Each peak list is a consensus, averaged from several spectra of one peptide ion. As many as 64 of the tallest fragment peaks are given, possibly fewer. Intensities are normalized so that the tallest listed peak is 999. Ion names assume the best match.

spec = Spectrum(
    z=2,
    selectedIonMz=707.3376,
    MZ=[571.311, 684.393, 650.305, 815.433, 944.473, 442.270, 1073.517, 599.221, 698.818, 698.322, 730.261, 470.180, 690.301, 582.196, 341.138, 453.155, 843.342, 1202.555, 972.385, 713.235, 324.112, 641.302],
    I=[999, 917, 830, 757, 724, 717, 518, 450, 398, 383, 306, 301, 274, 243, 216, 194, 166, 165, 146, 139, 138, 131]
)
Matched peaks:
y4	442.270
y5	571.311
y6	684.393
y7	815.433
y8	944.473
y9	1073.517
y10	1202.555
y11^2	650.305
b3	341.138
b4	470.180
b5	599.221
b6	730.261
b7	843.342
b8	972.385
y11-H2O^2	641.302
b3-NH3	324.112
b4-NH3	453.155
b5-NH3	582.196
b6-NH3	713.235
precursor-H2O^2	698.322
precursor-NH3^2	698.818
Leading candidate: NPEEEMIEPAVR
Probability correct: 0.99
Competing matches: n/a
Chemical formula: C59H96N16O22S; Calculated mass: 1412.6606 Da; Matched intensity: 97%; Bond coverage: 8 of 11; Residues the ladder does not order: P9-R12

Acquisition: The sample originates from Zea mays. Fragmentation used: CID.